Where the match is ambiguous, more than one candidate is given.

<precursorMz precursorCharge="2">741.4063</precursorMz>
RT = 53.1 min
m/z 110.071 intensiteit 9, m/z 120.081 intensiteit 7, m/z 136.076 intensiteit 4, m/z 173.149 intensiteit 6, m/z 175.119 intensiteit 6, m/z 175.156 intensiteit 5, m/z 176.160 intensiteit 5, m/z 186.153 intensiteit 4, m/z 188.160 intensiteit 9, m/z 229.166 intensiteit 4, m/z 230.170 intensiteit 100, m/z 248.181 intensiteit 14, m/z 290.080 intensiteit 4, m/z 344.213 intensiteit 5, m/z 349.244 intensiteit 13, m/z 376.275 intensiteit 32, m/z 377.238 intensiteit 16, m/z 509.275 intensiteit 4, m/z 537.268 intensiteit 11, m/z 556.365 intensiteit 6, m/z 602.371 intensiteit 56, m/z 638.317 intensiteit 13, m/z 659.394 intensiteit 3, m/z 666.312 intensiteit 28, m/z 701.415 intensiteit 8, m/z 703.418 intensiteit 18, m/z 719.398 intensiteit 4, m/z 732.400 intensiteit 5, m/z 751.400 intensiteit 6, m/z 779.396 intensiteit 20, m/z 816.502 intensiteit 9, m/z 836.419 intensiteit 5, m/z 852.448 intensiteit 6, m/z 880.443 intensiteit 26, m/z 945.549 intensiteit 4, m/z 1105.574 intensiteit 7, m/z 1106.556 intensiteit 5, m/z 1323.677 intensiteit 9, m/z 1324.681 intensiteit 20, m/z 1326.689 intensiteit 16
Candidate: [TMT6plex]-FC[Carbamidomethyl]ELTPEK[TMT6plex]
Match confidence: 0.99
Runners-up: none found
Mods: a TMT 6/10/11-plex tag on the N-terminus, carbamidomethylation on C2 and a TMT 6/10/11-plex tag on K8
Chemical formula: C61[13C]8H110N12[15N]2O19S
Precursor mass error: -1.4 ppm
Explained intensity: 73%
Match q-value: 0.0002
Taxon: Oreochromis niloticus
Measured neutral mass: 1480.798 Da
Peak labels:
m/z 110.071 intensiteit 9 (?), m/z 120.081 intensiteit 7 (Imm-F), m/z 136.076 intensiteit 4 (?), m/z 173.149 intensiteit 6 (?), m/z 175.119 intensiteit 6 (?), m/z 175.156 intensiteit 5 (?), m/z 176.160 intensiteit 5 (?), m/z 186.153 intensiteit 4 (?), m/z 188.160 intensiteit 9 (?), m/z 229.166 intensiteit 4 (?), m/z 230.170 intensiteit 100 (intact tag), m/z 248.181 intensiteit 14 (?), m/z 290.080 intensiteit 4 (internal C[Carbamidomethyl]E), m/z 344.213 intensiteit 5 (?), m/z 349.244 intensiteit 13 (a1), m/z 376.275 intensiteit 32 (y1), m/z 377.238 intensiteit 16 (b1), m/z 509.275 intensiteit 4 (a2), m/z 537.268 intensiteit 11 (b2), m/z 556.365 intensiteit 6 (?), m/z 602.371 intensiteit 56 (y3), m/z 638.317 intensiteit 13 (a3), m/z 659.394 intensiteit 3 (?), m/z 666.312 intensiteit 28 (b3), m/z 701.415 intensiteit 8 (?), m/z 703.418 intensiteit 18 (y4), m/z 719.398 intensiteit 4 (?), m/z 732.400 intensiteit 5 (parent-H2O^2), m/z 751.400 intensiteit 6 (a4), m/z 779.396 intensiteit 20 (b4), m/z 816.502 intensiteit 9 (y5), m/z 836.419 intensiteit 5 (?), m/z 852.448 intensiteit 6 (a5), m/z 880.443 intensiteit 26 (b5), m/z 945.549 intensiteit 4 (y6), m/z 1105.574 intensiteit 7 (y7), m/z 1106.556 intensiteit 5 (?), m/z 1323.677 intensiteit 9 (?), m/z 1324.681 intensiteit 20 (?), m/z 1326.689 intensiteit 16 (?)

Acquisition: The biological material was derived from Oreochromis niloticus niloticus. Sample conditions: fraction: 10. Proteolytic enzyme: trypsin. Tandem mass spectra were obtained on Q Exactive by means of HCD fragmentation.